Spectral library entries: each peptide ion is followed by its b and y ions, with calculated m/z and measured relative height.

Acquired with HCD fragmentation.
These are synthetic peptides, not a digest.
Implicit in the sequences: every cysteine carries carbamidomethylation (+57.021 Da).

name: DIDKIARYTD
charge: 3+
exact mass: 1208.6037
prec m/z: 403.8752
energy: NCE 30
             M/Z    abundance (%)       Annotation
          134.04               41               y1
          229.12               13               b2
          235.09               10               y2
          406.73                6             b7^2
          433.74               22             y7^2
          491.25               41             y8^2
          547.80                3             y9^2
          554.26               19               y4
          585.32                3               b5
          625.29              100               y5
          738.38               89               y6
          866.47                3               y7

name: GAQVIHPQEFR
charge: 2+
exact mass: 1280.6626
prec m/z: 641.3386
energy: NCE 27
             M/Z    abundance (%)       Annotation
          129.07                6               b2
          175.12                6               y1
          257.12               46               b3
          322.19               26               y2
          356.19               53               b4
          407.20               17             y6^2
          463.75               10             y7^2
          469.28               21               b5
          513.28               18             y8^2
          577.31               18             y9^2
          606.34               45               b6
          612.83                4            y10^2
          676.34              100               y5
          703.39                2               b7
          813.40               98               y6
          831.45                2               b8
          926.48               51               y7
          960.49               15               b9
         1025.55               18               y8
         1107.56                4              b10
         1153.61                1               y9

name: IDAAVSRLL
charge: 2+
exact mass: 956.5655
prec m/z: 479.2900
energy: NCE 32
             M/Z    abundance (%)       Annotation
          132.10                4               y1
          229.12               58               b2
          245.19                3               y2
          294.20                2             y5^2
          300.16               24               b3
          371.19                5               b4
          401.29                4               y3
          488.32               46               y4
          587.39               61               y5
          658.42               48               y6
          713.39                5               b7
          729.46              100               y7
          826.48                5               b8
          844.49               84               y8

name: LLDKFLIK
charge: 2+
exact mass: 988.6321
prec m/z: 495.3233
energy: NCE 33
             M/Z    abundance (%)       Annotation
          147.11               51               y1
          227.18               19               b2
          260.20               17               y2
          342.20                4               b3
          373.28               11               y3
          382.24                6             y6^2
          438.78               27             y7^2
          470.30                9               b4
          520.35               16               y4
          617.37               50               b5
          648.44               22               y5
          730.45               36               b6
          763.47              100               y6
          843.53                9               b7
          876.56               43               y7

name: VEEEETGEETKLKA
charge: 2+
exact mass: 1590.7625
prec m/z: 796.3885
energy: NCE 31
             M/Z    abundance (%)       Annotation
          218.15               41               y2
          229.12              100               b2
          331.23               15               y3
          358.16               45               b3
          459.33               17               y4
          487.20               19               b4
          488.77                7             y9^2
          560.38               17               y5
          616.25               11               b5
          617.81                7            y11^2
          682.33               33            y12^2
          689.42               16               y6
          717.29                7               b6
          746.85               28            y13^2
          751.86                9            b13^2
          818.46                8               y7
          875.48               54               y8
          903.36                7               b8
          976.53               65               y9
         1032.40                5               b9
         1105.57               38              y10
         1234.62               26              y11
         1261.54                4              b11
         1363.66               38              y12
         1374.63               17              b12

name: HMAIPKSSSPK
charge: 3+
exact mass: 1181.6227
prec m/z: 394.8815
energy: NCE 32
             M/Z    abundance (%)       Annotation
          147.11               16               y1
          244.17               75               y2
          269.11               71               b2
          317.18                1             y6^2
          331.20               18               y3
          339.69                1             b6^2
          340.14               88               b3
          365.71               27             y7^2
          383.21                6             b7^2
          418.23               12               y4
          422.25                1             y8^2
          426.72                2             b8^2
          453.23              100               b4
          457.77                1             y9^2
          470.24                5             b9^2
          505.26               82               y5
          523.29                3            y10^2
          550.28                4               b5
          633.36               30               y6
          730.41               31               y7
          843.49                1               y8

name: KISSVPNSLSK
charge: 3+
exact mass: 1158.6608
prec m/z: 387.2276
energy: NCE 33
             M/Z    abundance (%)       Annotation
          147.11               75               y1
          234.14               85               y2
          242.19               15               b2
          323.18               53             y6^2
          329.22               23               b3
          347.23               25               y3
          416.25               73               b4
          434.26               53               y4
          515.32               35               b5
          548.30               75               y5
          645.36              100               y6

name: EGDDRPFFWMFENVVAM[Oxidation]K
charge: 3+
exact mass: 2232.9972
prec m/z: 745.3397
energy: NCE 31
             M/Z    abundance (%)       Annotation
          147.11               24               y1
          294.15               37               y2
          365.19               82               y3
          464.25               66               y4
          482.71                9             b8^2
          563.32               24               y5
          575.75               41             b9^2
          635.80                6            y10^2
          641.27               14            b10^2
          677.37               42               y6
          714.81                6            b11^2
          806.41               55               y7
          817.35               23               b7
          885.88                7            b14^2
          953.48               89               y8
          964.42              100               b8
         1084.52               33               y9
         1150.50               68               b9
         1270.60                7              y10
         1281.54               37              b10
         1428.60                9              b11

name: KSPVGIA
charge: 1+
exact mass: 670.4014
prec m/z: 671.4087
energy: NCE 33
             M/Z    abundance (%)       Annotation
          216.13                6               b2
          260.16                7               y3
          313.19                3               b3
          359.23                5               y4
          412.26               15               b4
          456.28              100               y5
          469.28                6               b5
          543.31               30               y6
          582.36               27               b6

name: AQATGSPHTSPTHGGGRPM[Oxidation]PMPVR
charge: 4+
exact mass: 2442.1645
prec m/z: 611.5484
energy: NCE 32
             M/Z    abundance (%)       Annotation
          175.12               12               y1
          200.10               71               b2
          271.14               17               b3
          436.55                4            y12^3
          502.59                6            y14^3
          531.60                5            y15^3
          565.28                6            y16^3
          585.80               13            y11^2
          610.97               14            y17^3
          643.32               61            y18^3
          654.33                6            y12^2
          672.33                7            y19^3
          691.34               22            y20^3
          725.02               55            y21^3
          748.70              100            y22^3
          753.38               35            y14^2
          796.89               25            y15^2
          847.42               31            y16^2
          915.95                8            y17^2
          964.47               11            y18^2